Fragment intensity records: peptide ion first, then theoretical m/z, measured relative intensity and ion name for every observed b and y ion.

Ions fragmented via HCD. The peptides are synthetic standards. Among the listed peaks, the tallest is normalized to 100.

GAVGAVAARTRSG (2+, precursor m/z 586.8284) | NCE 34
228.134 67 b3
285.156 33 b4
356.193 100 b5
473.265 33 y10 2+
505.796 100 b11 2+
522.799 67 y11 2+
558.318 100 y12 2+
718.395 33 y7
945.522 33 y10

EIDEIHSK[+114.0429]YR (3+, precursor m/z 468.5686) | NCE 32
175.119 8 y1
243.134 2 b2
334.180 2 y4 2+
338.182 14 y2
358.161 4 b3
402.709 93 y5 2+
459.251 32 y6 2+
523.773 12 y7 2+
580.320 19 y3
581.286 98 y8 2+
637.828 4 y9 2+
667.352 100 y4
804.411 53 y5
824.378 1 b7
917.495 7 y6

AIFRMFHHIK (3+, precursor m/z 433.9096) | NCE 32
147.113 40 y1
185.128 13 b2
199.132 5 y3 2+
244.653 4 b4 2+
260.197 35 y2
267.661 4 y4 2+
397.256 33 y3
452.237 5 b7 2+
484.766 4 y7 2+
488.298 12 b4
520.766 4 b8 2+
534.315 12 y4
558.300 100 y8 2+
614.842 31 y9 2+
619.338 6 b5
681.383 3 y5
766.407 11 b6
812.424 8 y6
903.466 35 b7

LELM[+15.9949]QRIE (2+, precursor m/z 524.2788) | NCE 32
148.060 7 y1
243.134 73 b2
261.145 4 y2
346.673 6 y5 2+
356.218 9 b3
394.210 11 b6 2+
403.215 26 y6 2+
417.246 15 y3
503.253 1 b4
545.304 56 y4
692.340 58 y5
787.413 10 b6
805.424 100 y6
934.466 39 y7

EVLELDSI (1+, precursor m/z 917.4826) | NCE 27
219.134 8 y2
229.118 36 b2
334.161 5 y3
342.202 40 b3
447.245 9 y4
471.245 100 b4
576.288 8 y5
584.329 20 b5
689.372 8 y6
699.356 15 b6
786.388 11 b7

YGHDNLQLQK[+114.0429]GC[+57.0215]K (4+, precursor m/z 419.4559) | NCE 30
147.113 32 y1
294.114 6 b5 2+
303.655 4 y4 2+
307.143 22 y2
350.656 15 b6 2+
358.151 6 b3
364.165 100 y3
367.684 4 y5 2+
414.685 15 b7 2+
424.226 24 y6 2+
471.227 10 b8 2+
473.178 17 b4
485.577 9 y11 3+
488.256 3 y7 2+
544.798 6 y8 2+
587.221 56 b5
606.303 73 y4
700.305 50 b6
734.361 26 y5
828.363 24 b7
847.445 15 y6
941.448 5 b8

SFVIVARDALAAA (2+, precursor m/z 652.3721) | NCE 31
161.092 65 y2
232.129 13 y3
235.108 100 b2
334.176 87 b3
429.246 2 y9 2+
444.751 11 b8 2+
447.260 22 b4
480.269 4 b9 2+
536.811 24 b10 2+
546.329 7 b5
572.330 6 b11 2+
617.366 4 b6
687.378 11 y7
758.416 41 y8
773.467 6 b7
857.484 61 y9
888.494 28 b8
959.531 6 b9
970.568 63 y10
1069.636 26 y11
1072.615 62 b10
1143.652 65 b11

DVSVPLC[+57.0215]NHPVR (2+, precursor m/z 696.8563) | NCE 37
175.119 6 y1
215.103 26 b2
302.135 20 b3
371.240 14 y3
391.690 3 y6 2+
448.232 5 y7 2+
496.758 24 y8 2+
508.299 6 y4
782.373 16 y6
895.457 10 y7
992.509 100 y8
1091.578 3 y9
1178.610 8 y10

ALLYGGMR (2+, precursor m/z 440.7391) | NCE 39
175.119 78 y1
185.128 72 b2
298.213 4 b3
363.181 4 y3
420.202 78 y4
583.266 100 y5
696.350 61 y6

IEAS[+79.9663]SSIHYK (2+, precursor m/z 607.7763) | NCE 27
147.113 13 y1
243.134 100 b2
310.176 25 y2
314.171 10 b3
447.235 24 y3
486.713 8 y8 2+
551.234 14 y9 2+
560.319 6 y4
647.351 13 y5
734.383 17 y6
901.382 19 y7
905.376 9 b8
972.419 39 y8
1101.461 12 y9

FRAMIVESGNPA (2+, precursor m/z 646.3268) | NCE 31
187.108 100 y2
301.151 2 y3
506.254 2 b4
619.338 7 b5
718.407 10 b6
847.449 12 b7
934.482 4 b8
991.503 10 b9
1105.546 62 b10

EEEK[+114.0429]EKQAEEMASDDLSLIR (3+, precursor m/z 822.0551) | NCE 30
175.119 12 y1
259.092 17 b2
288.203 5 y2
401.287 6 y3
488.319 16 y4
543.757 5 b8 2+
601.403 20 y5
608.278 4 b9 2+
630.273 4 b4
672.799 10 b10 2+
716.430 22 y6
738.320 5 b11 2+
759.316 5 b5
773.838 5 b12 2+
831.457 28 y7
853.425 6 y15 2+
887.411 3 b6
917.946 6 y16 2+
918.489 100 y8
989.526 73 y9
1015.469 3 b7
1039.015 5 y17 2+
1086.506 8 b8
1103.536 7 y18 2+
1120.567 26 y10
1215.549 4 b9
1249.609 15 y11
1344.591 5 b10
1378.652 4 y12
1449.689 2 y13